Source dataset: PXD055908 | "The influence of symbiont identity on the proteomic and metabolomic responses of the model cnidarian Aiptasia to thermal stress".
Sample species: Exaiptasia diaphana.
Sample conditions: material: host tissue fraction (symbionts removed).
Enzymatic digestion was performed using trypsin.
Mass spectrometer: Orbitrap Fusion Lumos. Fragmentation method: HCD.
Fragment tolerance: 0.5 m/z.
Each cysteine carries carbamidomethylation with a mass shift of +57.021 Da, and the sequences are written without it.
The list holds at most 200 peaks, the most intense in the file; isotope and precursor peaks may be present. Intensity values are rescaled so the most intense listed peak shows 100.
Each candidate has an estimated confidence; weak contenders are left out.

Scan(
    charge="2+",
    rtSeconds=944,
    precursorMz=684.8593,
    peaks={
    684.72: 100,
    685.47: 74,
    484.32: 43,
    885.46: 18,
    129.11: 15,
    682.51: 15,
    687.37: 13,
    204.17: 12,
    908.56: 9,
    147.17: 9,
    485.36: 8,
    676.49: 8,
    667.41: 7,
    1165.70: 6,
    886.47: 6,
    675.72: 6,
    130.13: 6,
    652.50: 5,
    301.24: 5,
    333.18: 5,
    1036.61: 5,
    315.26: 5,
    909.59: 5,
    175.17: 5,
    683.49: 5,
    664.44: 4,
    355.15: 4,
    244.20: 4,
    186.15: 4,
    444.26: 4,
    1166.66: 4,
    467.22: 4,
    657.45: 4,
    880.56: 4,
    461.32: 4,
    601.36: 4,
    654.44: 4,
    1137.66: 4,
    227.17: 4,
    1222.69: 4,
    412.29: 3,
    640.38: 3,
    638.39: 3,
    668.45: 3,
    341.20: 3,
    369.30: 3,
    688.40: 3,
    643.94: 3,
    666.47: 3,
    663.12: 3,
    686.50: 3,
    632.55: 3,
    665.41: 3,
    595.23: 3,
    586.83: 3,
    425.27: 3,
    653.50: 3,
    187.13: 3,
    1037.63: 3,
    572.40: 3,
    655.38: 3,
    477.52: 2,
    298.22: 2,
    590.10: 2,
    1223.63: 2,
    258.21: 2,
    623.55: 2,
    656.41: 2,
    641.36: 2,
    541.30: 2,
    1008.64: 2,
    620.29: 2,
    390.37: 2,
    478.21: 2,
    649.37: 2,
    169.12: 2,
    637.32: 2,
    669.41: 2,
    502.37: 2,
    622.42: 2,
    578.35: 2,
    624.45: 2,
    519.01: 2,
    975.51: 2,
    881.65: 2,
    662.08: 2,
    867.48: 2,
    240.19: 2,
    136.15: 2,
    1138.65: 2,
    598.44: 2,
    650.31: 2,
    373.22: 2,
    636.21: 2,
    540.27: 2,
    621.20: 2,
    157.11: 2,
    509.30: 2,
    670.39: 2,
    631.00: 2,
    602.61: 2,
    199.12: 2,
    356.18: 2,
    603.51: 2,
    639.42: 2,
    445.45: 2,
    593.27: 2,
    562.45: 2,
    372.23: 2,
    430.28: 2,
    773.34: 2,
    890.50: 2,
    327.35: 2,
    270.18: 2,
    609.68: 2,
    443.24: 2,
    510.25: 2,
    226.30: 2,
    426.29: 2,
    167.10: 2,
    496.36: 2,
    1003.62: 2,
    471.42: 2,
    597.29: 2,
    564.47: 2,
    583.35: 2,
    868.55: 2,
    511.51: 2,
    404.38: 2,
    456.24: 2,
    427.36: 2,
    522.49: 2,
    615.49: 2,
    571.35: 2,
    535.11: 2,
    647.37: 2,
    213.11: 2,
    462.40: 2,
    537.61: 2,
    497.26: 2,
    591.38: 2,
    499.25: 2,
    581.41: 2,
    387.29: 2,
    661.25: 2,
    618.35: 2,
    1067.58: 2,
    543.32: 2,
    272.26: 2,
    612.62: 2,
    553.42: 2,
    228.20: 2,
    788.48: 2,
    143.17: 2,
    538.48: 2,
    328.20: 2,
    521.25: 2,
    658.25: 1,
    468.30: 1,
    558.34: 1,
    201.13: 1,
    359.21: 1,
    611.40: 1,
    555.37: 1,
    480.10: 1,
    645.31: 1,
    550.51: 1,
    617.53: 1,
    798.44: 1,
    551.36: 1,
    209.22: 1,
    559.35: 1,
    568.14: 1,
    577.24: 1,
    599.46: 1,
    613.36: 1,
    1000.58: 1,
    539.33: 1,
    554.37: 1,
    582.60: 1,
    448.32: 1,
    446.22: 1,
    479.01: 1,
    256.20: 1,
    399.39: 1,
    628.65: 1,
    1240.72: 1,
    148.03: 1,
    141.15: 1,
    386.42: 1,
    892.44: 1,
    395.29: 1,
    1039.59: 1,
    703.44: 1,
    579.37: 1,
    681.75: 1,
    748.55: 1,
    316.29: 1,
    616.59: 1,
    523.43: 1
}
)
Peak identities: b4+ 484.32; y8+ 885.46; a1+ 129.11; b6+ 682.51; y6+ 687.37; y2+ 204.17; b8+ 908.56; y1+ 147.17; b4+ M+1 485.36; b10+ 1165.70; y8+ M+1 886.47; parent-H2O++ 675.72; y3+ 333.18; b9+ 1036.61; y3-H2O+ 315.26; b8+ M+1 909.59; b6+ M+1 683.49; b6-H2O+ 664.44; y2-H2O+ 186.15; y4-NH3+ 444.26; b10+ M+1 1166.66; b4-NH3+ 467.22; a8+ 880.56; y4+ 461.32; a6+ 654.44; a10+ 1137.66; b11+ 1222.69; b3+ 369.30; y6+ M+1 688.40; b9+ M+1 1037.63; b11+ M+1 1223.63; y8-H2O+ 867.48; b8-H2O+ 890.50; b2+ 270.18; y4+ M+1 462.40; b5+ 581.41; a5+ 553.42; b4-NH3+ M+1 468.30
Likeliest peptide: RLVDPTPEQEGK
Estimated confidence: 0.99
Molecular formula: C58H97N17O21; Share of listed intensity explained: 33%; Backbone bonds with an ion: 9 of 11